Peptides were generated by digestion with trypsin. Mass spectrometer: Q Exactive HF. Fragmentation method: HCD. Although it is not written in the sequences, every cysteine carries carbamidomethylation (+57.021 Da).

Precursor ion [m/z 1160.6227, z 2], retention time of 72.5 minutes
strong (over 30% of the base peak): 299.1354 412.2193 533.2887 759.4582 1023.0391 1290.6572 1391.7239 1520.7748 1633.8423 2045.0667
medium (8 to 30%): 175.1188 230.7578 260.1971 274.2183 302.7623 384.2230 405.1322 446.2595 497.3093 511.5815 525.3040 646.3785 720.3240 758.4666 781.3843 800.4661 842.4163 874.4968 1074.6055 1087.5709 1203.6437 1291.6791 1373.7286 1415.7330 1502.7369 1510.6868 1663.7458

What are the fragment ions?
y2 +IK at 260.1971, y4 +GE at 446.2595, y5 +S at 533.2887, y6 +L at 646.3785, y7 +L at 759.4582, y8 +D at 874.4968, y10 +SL at 1074.6055, y11 +E at 1203.6437, y12 +S at 1290.6572, y13 +T at 1391.7239, y14 +E at 1520.7748, y15 +L at 1633.8423, y19 at 2045.0667, y19++ at 1023.0391, b7 at 800.4661, b14++ at 781.3843, b20++ at 1087.5709, y13-H2O at 1373.7286, y14-H2O at 1502.7369, int. PSN at 299.1354, int. PSNL at 412.2193, int. PSNLL at 525.3040

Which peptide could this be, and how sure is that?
{"FKPSNLLETSESLDLLSGEIK": "99%"}